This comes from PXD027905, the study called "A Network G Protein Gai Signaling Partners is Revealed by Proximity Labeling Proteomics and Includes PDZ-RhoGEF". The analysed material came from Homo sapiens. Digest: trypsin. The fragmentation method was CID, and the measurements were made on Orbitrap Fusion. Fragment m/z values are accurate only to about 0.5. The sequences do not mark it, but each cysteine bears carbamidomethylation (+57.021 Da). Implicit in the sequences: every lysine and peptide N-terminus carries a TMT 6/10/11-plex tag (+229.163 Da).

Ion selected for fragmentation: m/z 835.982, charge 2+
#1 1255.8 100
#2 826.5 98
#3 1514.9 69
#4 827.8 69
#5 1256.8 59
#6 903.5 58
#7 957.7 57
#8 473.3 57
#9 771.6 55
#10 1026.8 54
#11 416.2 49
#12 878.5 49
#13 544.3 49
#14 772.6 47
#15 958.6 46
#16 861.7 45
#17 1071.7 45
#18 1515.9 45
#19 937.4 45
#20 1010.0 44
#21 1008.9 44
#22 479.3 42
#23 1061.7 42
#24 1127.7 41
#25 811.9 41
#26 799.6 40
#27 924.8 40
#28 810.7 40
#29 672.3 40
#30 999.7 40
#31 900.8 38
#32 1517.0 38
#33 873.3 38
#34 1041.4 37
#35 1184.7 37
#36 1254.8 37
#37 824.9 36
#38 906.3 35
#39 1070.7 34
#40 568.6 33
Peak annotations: 1255.8 = y10, 1256.8 = y10 isotope, 957.7 = b5, 771.6 = b4, 416.2 = b1, 544.3 = b2, 1127.7 = y9, 672.3 = b3, 999.7 = y8, 900.8 = y7, 1254.8 = b8, 1070.7 = b6
Sequences that fit: {"WQQVWLLALER": 0.99}
Molecular formula: C77[13C]4H124N19[15N]O18; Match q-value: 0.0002; Precursor neutral mass: 1669.949 Da; Order not fixed by the main ion series: L7-A8, L9-R11